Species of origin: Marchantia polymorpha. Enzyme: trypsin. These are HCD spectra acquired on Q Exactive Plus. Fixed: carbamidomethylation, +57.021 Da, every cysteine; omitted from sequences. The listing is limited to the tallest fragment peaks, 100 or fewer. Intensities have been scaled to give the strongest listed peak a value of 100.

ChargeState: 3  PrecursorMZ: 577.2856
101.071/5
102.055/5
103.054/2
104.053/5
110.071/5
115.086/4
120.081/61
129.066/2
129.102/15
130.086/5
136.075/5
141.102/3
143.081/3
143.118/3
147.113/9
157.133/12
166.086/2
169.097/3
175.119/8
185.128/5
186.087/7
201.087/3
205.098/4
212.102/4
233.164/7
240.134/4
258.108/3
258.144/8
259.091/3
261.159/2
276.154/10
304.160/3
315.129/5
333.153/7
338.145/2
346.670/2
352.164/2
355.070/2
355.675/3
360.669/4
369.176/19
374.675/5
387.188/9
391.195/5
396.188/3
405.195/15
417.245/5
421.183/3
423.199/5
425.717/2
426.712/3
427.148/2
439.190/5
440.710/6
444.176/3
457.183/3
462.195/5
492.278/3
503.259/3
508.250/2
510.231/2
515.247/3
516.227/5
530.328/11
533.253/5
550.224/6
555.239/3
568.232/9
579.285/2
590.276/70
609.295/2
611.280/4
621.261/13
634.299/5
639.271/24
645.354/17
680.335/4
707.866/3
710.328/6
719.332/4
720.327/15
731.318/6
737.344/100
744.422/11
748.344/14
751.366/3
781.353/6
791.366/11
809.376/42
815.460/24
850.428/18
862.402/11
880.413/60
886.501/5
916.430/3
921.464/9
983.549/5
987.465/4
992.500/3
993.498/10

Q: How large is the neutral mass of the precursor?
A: 1728.835 Da [(m/z − 1.00728) × 3].

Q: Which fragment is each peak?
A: y1 147.113 | y2 276.154 | y3 405.195 | y4 533.253 | y5 590.276 | y6 737.344 | y6++ 369.176 | y7 850.428 | y7++ 425.717 | y8 921.464 | y9 992.500 | b4 439.190 | b5 568.232 | b6 639.271 | b8 809.376 | b9 880.413 | b9++ 440.710 | b10 993.498 | y1-H2O 129.102 | y1-NH3 130.086 | y2-H2O 258.144 | y3-H2O 387.188 | y4-H2O 515.247 | y4-NH3 516.227 | y6-H2O 719.332 | b4-H2O 421.183 | b5-H2O 550.224 | b6-H2O 621.261 | b7-H2O 720.327 | b7-H2O++ 360.669 | b8-H2O 791.366 | b8-H2O++ 396.188 | b9-H2O 862.402 | a1 102.055 | a6 611.280 | AA-CO internal 115.086 | AA internal 143.081 | AI-CO internal 157.133 | AI internal 185.128 | GQ internal 186.087 | EA internal 201.087 | FG internal 205.098 | IF-CO internal 233.164 | QE internal 258.108 | EE internal 259.091 | IF internal 261.159 | GQE internal 315.129 | FGQ internal 333.153 | AHE internal 338.145 | FGQE internal 462.195 | immonium Q 101.071 | immonium H 110.071 | immonium F 120.081

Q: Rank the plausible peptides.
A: ETAHEAVAAIFGQEEK (firm, 99%)
Probable co-eluting peptide: KYPNMNPAAVDLIER (3+), giving y1 175.119 | y2 304.160 | y3 417.245 | b4 503.259 | y4 530.328 | b5 634.299 | y5 645.354 | y6 744.422 | b6 748.344 | y7 815.460 | y8 886.501 | b8 916.430 | y9 983.549 | b9 987.465